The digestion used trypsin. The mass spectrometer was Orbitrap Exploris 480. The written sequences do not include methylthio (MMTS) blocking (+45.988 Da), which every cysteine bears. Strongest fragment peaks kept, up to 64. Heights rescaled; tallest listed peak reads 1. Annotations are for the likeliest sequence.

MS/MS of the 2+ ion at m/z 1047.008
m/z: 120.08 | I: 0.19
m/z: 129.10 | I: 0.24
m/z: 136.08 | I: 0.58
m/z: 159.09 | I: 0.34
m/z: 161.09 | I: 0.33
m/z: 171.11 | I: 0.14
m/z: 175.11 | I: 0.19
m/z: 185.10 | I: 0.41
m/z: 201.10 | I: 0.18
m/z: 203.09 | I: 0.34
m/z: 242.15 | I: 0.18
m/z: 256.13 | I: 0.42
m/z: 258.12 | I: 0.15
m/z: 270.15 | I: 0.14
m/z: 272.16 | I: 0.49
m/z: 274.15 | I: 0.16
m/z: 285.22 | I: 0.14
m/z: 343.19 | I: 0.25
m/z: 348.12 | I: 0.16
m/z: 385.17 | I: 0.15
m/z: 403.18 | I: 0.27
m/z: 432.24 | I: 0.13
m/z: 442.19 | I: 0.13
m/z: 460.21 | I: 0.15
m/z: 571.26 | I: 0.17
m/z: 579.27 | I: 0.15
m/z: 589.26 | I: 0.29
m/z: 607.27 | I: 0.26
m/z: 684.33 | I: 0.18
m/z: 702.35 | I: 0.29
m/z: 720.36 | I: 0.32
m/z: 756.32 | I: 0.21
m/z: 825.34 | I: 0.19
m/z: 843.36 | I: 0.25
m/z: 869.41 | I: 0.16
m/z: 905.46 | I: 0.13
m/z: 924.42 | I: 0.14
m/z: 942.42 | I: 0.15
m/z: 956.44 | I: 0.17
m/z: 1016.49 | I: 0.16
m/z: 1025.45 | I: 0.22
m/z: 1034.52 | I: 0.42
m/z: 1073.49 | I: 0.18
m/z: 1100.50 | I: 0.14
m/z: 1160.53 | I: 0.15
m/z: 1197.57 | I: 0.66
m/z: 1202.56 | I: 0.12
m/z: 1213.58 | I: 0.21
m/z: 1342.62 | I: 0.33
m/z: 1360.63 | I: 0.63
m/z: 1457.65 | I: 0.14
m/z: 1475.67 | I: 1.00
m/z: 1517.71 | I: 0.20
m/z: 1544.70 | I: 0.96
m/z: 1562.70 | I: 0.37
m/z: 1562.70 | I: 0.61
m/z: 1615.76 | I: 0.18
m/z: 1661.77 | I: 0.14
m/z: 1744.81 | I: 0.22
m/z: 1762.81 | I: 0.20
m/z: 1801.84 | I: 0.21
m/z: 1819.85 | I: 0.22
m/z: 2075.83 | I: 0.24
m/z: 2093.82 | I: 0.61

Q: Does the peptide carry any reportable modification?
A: No, nothing to report.

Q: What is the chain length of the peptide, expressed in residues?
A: Peptide length = 20 residues.

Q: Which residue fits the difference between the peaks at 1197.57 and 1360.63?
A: The peaks are 163.06 apart, matching tyrosine (Y) with residue mass 163.06.

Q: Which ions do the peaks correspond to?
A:
- 161.09: y2 +AA
- 403.18: b4
- 460.21: b5 +G
- 607.27: b6 +F
- 720.36: b7 +L
- 905.46: b9 +GK
- 1034.52: b10 +E
- 1197.57: b11 +Y
- 1360.63: b12 +Y
- 1475.67: b13 +D
- 1562.70: b14 +S
- 1661.77: b15 +V
- 1762.81: b16 +T
- 1819.85: b17 +G
- 256.13: b3-H2O
- 385.17: b4-H2O
- 442.19: b5-H2O
- 589.26: b6-H2O
- 702.35: b7-H2O
- 1342.62: b12-H2O
- 1457.65: b13-H2O
- 1544.70: b14-H2O
- 1744.81: b16-H2O
- 1801.84: b17-H2O
- 171.11: int. LG
- 272.16: int. TGL
- 120.08: F immonium
- 136.08: Y immonium

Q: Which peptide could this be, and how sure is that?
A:
1. TTAEGFLGKEYYDSVTGLAA (almost certain, 99%)

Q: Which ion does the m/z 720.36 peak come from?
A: mz=720.36; ion=b7; description=the first 7 residues (TTAEGFL), charge 1+

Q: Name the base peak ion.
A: The peak at m/z 1475.67 comes from b13, that is, the first 13 residues (TTAEGFLGKEYYD), charge 1+.